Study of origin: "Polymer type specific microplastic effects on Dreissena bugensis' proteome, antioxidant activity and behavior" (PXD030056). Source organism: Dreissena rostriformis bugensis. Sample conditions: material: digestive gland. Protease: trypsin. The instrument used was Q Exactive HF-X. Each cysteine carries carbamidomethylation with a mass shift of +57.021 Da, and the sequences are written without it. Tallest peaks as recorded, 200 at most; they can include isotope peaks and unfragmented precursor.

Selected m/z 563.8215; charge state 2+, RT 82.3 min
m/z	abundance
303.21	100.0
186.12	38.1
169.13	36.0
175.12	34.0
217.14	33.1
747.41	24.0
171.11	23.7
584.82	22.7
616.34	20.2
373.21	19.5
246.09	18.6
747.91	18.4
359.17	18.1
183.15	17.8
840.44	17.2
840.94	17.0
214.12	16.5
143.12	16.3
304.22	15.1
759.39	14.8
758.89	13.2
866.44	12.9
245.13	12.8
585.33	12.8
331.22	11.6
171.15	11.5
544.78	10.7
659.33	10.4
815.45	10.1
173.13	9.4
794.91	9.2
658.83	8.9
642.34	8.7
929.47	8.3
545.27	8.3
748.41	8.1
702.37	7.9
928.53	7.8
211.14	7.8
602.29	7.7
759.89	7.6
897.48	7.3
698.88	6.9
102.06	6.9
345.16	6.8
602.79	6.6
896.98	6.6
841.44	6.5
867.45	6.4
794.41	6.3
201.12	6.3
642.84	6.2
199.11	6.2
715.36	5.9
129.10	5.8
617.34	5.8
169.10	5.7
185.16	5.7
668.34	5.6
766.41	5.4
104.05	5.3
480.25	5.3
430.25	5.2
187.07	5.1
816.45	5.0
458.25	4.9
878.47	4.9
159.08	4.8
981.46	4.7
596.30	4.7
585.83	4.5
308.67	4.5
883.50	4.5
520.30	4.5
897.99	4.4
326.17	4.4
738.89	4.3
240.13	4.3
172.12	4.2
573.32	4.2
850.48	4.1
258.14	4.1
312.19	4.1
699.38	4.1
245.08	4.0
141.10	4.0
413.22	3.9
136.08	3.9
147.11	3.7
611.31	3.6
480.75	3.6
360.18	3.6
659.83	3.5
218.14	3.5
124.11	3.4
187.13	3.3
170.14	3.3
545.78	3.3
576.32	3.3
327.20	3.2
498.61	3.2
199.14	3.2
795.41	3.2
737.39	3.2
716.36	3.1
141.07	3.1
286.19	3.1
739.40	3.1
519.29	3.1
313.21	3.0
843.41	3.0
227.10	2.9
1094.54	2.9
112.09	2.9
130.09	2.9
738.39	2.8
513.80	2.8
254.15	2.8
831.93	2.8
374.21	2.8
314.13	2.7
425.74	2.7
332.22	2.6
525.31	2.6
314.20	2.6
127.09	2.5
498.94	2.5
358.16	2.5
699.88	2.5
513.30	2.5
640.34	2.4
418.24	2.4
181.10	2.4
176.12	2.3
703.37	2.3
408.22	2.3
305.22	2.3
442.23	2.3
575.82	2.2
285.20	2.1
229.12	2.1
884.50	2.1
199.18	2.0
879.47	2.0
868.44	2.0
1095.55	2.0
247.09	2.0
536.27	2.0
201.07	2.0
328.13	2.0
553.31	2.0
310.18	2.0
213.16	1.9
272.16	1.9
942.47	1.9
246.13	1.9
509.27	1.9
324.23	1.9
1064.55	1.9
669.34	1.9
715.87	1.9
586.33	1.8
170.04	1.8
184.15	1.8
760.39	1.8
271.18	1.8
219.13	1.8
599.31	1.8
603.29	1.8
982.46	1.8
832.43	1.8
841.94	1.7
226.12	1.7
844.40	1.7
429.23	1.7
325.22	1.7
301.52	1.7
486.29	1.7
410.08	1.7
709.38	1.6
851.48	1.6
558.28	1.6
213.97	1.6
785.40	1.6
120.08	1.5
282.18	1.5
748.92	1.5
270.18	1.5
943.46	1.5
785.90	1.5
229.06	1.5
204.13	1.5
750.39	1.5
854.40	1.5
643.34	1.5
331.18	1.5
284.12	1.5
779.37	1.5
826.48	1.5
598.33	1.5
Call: TPLLESLPEK [probable]
Calculated mass: 1125.6281 Da | Precursor mass error: +0.3 ppm | Bonds covered: 8 of 9 | Protein match: 3-hydroxyacyl-CoA dehydrogenase type-2 (DPMN_000491, A0A9D4RRT7)
Peak annotations:
- imm. E, 102.06
- y1-H2O, 129.10
- y1-NH3, 130.09
- y1, 147.11
- a2, 171.11
- a2 isotope, 172.12
- b2-H2O, 181.10
- b2, 199.11
- y2-H2O, 258.14
- b3, 312.19
- y3, 373.21
- y3 isotope, 374.21
- y7^2+, 408.22
- y4, 486.29
- y9^2+, 513.30
- y9^2+ isotope, 513.80
- y5, 573.32
- y6, 702.37
- y6 isotope, 703.37
- y7, 815.45
- y7 isotope, 816.45
- y8, 928.53
Likely co-fragmented peptide: IMNVIGEPIDERGPIPTDKR [z=4] - y1 175.12, b2 245.13, y2 303.21, b3 359.17, y3 418.24, y4 519.29, y5 616.34, y8 883.50